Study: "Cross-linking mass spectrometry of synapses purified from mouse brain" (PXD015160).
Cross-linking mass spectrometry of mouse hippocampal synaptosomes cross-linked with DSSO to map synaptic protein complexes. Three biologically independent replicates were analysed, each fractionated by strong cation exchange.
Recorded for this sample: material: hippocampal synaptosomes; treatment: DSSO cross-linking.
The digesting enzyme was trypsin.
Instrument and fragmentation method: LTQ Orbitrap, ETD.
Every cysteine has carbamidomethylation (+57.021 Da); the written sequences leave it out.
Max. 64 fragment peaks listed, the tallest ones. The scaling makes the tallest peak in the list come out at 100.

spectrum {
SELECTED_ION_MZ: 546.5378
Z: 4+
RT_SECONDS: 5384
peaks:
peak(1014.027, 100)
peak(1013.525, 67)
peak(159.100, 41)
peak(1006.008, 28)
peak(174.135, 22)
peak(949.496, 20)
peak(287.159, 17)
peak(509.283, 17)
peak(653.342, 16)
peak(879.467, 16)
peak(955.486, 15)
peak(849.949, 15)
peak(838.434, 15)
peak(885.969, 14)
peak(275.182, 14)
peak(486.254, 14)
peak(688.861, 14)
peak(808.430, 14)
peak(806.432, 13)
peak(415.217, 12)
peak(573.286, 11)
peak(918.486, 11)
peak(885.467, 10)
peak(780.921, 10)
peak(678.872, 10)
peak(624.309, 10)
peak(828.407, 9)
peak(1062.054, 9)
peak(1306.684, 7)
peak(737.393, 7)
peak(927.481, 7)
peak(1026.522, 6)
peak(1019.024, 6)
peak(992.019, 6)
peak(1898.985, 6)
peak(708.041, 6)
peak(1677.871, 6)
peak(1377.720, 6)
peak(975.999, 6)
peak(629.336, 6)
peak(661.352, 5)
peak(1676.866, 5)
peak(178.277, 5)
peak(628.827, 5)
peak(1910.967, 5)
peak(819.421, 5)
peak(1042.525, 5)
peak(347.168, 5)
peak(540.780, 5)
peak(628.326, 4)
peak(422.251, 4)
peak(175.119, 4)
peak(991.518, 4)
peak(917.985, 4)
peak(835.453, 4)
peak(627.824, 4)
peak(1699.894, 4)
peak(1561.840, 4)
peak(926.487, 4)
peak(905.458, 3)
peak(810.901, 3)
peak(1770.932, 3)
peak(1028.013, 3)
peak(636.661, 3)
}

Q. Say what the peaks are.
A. c19²⁺ 13C (1014.027); c19²⁺ (1013.525); z1 (159.100); z19²⁺ (1006.008); c1 (174.135); c18²⁺ (949.496); z2 (287.159); c4 (509.283); z12²⁺ (653.342); c8 (879.467); z18²⁺ (955.486); c16²⁺ (849.949); z16²⁺ (838.434); c17²⁺ 13C (885.969); c2 (275.182); z4 (486.254); z13²⁺ (688.861); c7 (808.430); c15²⁺ (806.432); z3 (415.217); z5 (573.286); c17²⁺ (885.467); z15²⁺ (780.921); c12²⁺ (678.872); c5 (624.309); z8 (828.407); z12+H (1306.684); c6 (737.393); z9 (927.481); z16+H 13C (1677.871); z13+H (1377.720); c11²⁺ (629.336); z16+H (1676.866); z18+H (1910.967); c3 (422.251); y1 (175.119); z15+H (1561.840)

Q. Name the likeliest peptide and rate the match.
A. RTFSDLAAQLHVTPGSAQQR
Assignment confidence: 99%

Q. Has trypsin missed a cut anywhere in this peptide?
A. n = 1; after R1.

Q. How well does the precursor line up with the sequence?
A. That is an error of -1.0 ppm, since the calculated m/z is 546.5384.

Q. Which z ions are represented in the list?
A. z1, z2, z3, z4, z5, z8, z9, z12, z13, z15, z16, z18 and z19.